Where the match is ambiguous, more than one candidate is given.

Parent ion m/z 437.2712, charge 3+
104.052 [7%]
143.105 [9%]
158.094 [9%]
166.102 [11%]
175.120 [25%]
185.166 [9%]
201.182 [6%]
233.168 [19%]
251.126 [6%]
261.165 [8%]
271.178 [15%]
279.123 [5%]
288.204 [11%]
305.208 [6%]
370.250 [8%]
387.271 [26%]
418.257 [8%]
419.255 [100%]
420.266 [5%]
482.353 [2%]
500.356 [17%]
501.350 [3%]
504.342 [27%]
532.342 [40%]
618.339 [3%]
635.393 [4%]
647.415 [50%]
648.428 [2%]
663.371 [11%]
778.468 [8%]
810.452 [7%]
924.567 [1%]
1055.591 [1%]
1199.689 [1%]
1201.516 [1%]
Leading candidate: [+304.2054]-NLMFLVLR, 99%
Chemical formula: C54[13C]7H104N15[15N]O13S | Precursor error: +1.8 ppm | Share of listed intensity explained: 77% | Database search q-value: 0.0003 | Source protein: Asparagine--tRNA ligase, cytoplasmic (NARS1, O43776) | Stretches of unproven order: none
What each peak is: 419.255 -> b1, 647.415 -> y5, 532.342 -> b2, 504.342 -> a2, 387.271 -> y3, 175.120 -> y1, 500.356 -> y4, 271.178 -> y2-NH3, 288.204 -> y2, 663.371 -> b3, 158.094 -> y1-NH3, 370.250 -> y3-NH3, 778.468 -> y6, 104.052 -> M immonium, 810.452 -> b4, 635.393 -> a3

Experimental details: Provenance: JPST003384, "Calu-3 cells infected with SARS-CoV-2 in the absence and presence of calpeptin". The sample was taken from Homo sapiens. Experimental condition: strain: Calu-3; material: cells. Protease: trypsin. The measurements were made on TripleTOF 5600.